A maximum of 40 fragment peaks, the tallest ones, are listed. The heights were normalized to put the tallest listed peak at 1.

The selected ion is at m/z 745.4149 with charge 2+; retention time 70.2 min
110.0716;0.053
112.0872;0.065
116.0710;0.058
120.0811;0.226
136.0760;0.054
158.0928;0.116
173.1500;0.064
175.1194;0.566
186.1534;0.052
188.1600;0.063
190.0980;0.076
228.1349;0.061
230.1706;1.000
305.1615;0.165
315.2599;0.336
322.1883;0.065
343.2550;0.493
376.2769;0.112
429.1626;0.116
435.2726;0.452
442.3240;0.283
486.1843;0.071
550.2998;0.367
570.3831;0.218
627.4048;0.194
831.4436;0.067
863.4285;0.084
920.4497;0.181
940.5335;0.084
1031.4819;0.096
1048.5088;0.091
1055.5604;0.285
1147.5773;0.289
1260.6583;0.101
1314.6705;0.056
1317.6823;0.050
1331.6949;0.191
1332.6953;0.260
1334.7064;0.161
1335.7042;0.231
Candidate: [+229.1629]-IVQGPTDDIFR
Probability: 99%
Explained intensity: 77%
Cleavages seen: 8 of 10
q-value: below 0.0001
Organism: Drosophila melanogaster
Precursor neutral mass: 1488.815 Da
Residues the ladder does not order: P5-D7
Fragment matches: 112.0872 -> immonium R-17 | 120.0811 -> immonium F | 158.0928 -> y1-17 | 175.1194 -> y1 | 228.1349 -> VQ internal | 230.1706 -> tag ion | 305.1615 -> y2-17 | 315.2599 -> a1 | 322.1883 -> y2 | 343.2550 -> b1 | 429.1626 -> PTDD internal | 435.2726 -> y3 | 442.3240 -> b2 | 550.2998 -> y4 | 570.3831 -> b3 | 627.4048 -> b4 | 863.4285 -> y7 | 920.4497 -> y8 | 940.5335 -> b7 | 1031.4819 -> y9-17 | 1048.5088 -> y9 | 1055.5604 -> b8 | 1147.5773 -> y10

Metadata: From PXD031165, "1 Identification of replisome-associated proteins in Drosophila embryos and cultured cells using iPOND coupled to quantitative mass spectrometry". The biological material was derived from Drosophila melanogaster. The sample: extract: iPOND streptavidin pull-down of EdU-labelled nascent chromatin; multiplexed conditions: EdU pulse and thymidine chase replicates. Protein digestion was performed with trypsin. The experiment used HCD for fragmentation.